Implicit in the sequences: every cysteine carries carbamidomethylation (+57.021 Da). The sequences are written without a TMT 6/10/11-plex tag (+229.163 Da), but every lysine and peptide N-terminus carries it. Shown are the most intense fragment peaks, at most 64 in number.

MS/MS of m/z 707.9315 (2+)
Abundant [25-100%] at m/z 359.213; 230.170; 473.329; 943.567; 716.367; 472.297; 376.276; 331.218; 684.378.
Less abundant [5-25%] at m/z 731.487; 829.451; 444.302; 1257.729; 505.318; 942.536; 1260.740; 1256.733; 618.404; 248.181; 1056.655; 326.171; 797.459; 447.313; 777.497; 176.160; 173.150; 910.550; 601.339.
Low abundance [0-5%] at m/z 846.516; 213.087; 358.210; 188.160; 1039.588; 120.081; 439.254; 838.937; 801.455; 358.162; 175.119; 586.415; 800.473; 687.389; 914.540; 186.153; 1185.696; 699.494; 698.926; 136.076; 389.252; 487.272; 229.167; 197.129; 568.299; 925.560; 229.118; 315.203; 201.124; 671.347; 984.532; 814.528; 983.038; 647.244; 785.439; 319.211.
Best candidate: ELEDLIPK
Match confidence: confident
Mods: only the fixed ones
Calculated monoisotopic mass: 1413.8485 Da
Explained intensity: 70%
Bond coverage: 7 of 7
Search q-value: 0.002
Residues whose order the peaks leave open: none
Annotation:
376.276,y1 +K
473.329,y2 +P
586.415,y3 +I
699.494,y4 +L
814.528,y5 +D
943.567,y6 +E
1056.655,y7 +L
359.213,b1 +E
472.297,b2 +L
601.339,b3 +E
716.367,b4 +D
829.451,b5 +L
942.536,b6 +I
1039.588,b7 +P
925.560,y6-18
331.218,a1
444.302,a2
801.455,a5
914.540,a6
698.926,prec-18^2
201.124,int. DL-28
229.118,int. DL
358.162,int. LED
439.254,int. DLIP
230.170,cleaved tag

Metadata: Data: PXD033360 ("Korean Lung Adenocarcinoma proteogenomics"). Material from Homo sapiens was analysed. Enzyme used for proteolysis: trypsin. The instrument in this experiment was Q Exactive; ions were fragmented by HCD.